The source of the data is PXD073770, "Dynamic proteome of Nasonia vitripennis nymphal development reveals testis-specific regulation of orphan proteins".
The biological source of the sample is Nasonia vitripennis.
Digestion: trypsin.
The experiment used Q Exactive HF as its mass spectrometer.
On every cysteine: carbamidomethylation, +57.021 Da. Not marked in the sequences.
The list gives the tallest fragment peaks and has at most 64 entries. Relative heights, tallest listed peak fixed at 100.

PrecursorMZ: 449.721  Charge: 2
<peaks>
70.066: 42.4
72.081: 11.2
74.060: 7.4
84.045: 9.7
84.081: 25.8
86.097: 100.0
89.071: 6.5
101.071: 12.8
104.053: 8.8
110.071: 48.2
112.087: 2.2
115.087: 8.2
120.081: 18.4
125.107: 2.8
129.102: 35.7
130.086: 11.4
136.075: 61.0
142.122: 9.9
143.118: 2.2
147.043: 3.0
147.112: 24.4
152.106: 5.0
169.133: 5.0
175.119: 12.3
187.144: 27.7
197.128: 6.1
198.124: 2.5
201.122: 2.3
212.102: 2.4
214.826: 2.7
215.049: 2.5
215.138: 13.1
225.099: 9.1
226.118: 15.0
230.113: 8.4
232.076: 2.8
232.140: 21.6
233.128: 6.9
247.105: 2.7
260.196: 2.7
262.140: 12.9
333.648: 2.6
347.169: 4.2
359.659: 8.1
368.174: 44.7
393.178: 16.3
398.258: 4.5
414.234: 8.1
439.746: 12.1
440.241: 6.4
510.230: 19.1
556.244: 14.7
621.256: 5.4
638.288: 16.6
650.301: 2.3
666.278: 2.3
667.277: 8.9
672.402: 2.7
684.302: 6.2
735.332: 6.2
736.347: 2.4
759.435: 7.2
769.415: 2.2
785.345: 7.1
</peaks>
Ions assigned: 74.060: imm. T, 84.045: imm. Q-NH3, 84.081: imm. K-NH3, 86.097: imm. L/I, 101.071: imm. Q, 104.053: imm. M, 129.102: y1-H2O, 130.086: y1-NH3, 136.075: imm. Y, 147.112: y1, 187.144: a2, 197.128: b2-H2O, 215.138: b2, 262.140: y2, 333.648: y5-H2O^2, 393.178: y3, 556.244: y4, 667.277: y5-NH3, 684.302: y5, 785.345: y6
Candidate sequences:
#1 LTQYMDK: 99%
Formula: C39H63N9O13S | Matched intensity: 50% | Backbone bonds with an ion: 6 of 6 | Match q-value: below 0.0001